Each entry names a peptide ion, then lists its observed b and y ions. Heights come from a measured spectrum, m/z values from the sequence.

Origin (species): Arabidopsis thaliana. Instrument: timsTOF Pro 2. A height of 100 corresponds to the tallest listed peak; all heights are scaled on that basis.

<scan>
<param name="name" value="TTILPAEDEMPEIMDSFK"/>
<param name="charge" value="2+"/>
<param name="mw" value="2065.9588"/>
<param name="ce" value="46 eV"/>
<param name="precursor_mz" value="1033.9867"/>
<mz_array>316.187 429.271 597.361 740.365 841.430 869.407 966.460 1101.513 1226.543 1341.570 1638.703</mz_array>
<intensity_array>57 100 39 48 66 49 76 39 75 62 42</intensity_array>
<ann>"b3" "b4" "b6" "y6" "b8" "y7" "y8" "b10" "y10" "y11" "y14"</ann>
</scan>

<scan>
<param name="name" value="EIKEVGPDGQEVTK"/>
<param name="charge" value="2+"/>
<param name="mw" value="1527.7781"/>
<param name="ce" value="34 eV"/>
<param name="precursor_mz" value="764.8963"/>
<mz_array>500.271 599.340 656.361 661.352 873.431 930.453 1029.521 1158.564 1286.659</mz_array>
<intensity_array>52 49 31 23 40 100 14 10 29</intensity_array>
<ann>"b4" "b5" "b6" "y6" "y8" "y9" "y10" "y11" "y12"</ann>
</scan>

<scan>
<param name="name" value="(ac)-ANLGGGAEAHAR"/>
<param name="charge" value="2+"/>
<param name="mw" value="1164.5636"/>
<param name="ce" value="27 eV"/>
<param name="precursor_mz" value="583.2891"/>
<mz_array>341.182 398.203 583.283 583.295 654.332 711.353 768.375 825.396 920.422 938.480 991.459</mz_array>
<intensity_array>68 43 66 100 65 77 30 72 71 98 7</intensity_array>
<ann>"b3" "b4" "b7" "y5" "y6" "y7" "y8" "y9" "b10" "y10" "b11"</ann>
</scan>

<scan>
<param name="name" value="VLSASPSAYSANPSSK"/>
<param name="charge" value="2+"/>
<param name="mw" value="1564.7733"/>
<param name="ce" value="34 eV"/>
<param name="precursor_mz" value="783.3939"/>
<mz_array>458.261 532.273 690.342 853.405 876.446 1108.527 1195.559</mz_array>
<intensity_array>51 87 80 44 38 43 100</intensity_array>
<ann>"b5" "y5" "y7" "y8" "b9" "y11" "y12"</ann>
</scan>

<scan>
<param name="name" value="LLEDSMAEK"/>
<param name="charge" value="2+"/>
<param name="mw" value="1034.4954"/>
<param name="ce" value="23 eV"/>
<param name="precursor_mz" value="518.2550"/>
<mz_array>356.218 478.233 565.265 680.292 809.335 922.419</mz_array>
<intensity_array>23 20 14 20 100 26</intensity_array>
<ann>"b3" "y4" "y5" "y6" "y7" "y8"</ann>
</scan>

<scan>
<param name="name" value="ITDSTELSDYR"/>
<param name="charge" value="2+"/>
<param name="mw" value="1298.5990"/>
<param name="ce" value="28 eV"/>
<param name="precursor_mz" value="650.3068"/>
<mz_array>330.166 338.182 417.198 540.241 647.288 653.325 782.368 883.416 970.448 1085.475</mz_array>
<intensity_array>88 52 73 100 74 80 31 72 71 32</intensity_array>
<ann>"b3" "y2" "b4" "y4" "b6" "y5" "y6" "y7" "y8" "y9"</ann>
</scan>

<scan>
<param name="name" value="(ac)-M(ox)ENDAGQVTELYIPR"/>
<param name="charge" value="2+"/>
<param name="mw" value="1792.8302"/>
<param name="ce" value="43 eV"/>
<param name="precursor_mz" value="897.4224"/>
<mz_array>272.172 319.096 385.256 548.166 548.319 619.203 661.403 676.224 790.446 804.283 891.493 903.351 990.562 1118.620 1175.642 1246.679 1361.706 1409.589 1604.792</mz_array>
<intensity_array>59 100 42 82 45 90 72 49 40 61 51 85 73 53 74 13 40 28 62</intensity_array>
<ann>"y2" "b2" "y3" "b4" "y4" "b5" "y5" "b6" "y6" "b7" "y7" "b8" "y8" "y9" "y10" "y11" "y12" "b12" "y14"</ann>
</scan>

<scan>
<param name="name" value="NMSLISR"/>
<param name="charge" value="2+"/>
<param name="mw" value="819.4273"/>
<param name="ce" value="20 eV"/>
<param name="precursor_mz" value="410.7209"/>
<mz_array>262.151 375.235 488.319 575.351 706.392</mz_array>
<intensity_array>35 65 32 100 17</intensity_array>
<ann>"y2" "y3" "y4" "y5" "y6"</ann>
</scan>

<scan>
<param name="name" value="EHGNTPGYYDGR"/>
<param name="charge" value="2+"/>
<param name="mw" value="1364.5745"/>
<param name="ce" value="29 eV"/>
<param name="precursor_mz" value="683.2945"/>
<mz_array>438.173 730.315 827.368 928.416 1042.459 1099.480 1134.449</mz_array>
<intensity_array>100 65 84 58 46 95 70</intensity_array>
<ann>"b4" "y6" "y7" "y8" "y9" "y10" "b10"</ann>
</scan>

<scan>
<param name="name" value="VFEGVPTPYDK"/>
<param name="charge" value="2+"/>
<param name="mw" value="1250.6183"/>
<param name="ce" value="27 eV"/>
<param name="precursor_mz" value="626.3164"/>
<mz_array>425.203 522.256 532.277 720.356 876.446 1005.489 1152.557</mz_array>
<intensity_array>83 39 61 100 77 75 28</intensity_array>
<ann>"y3" "y4" "b5" "y6" "y8" "y9" "y10"</ann>
</scan>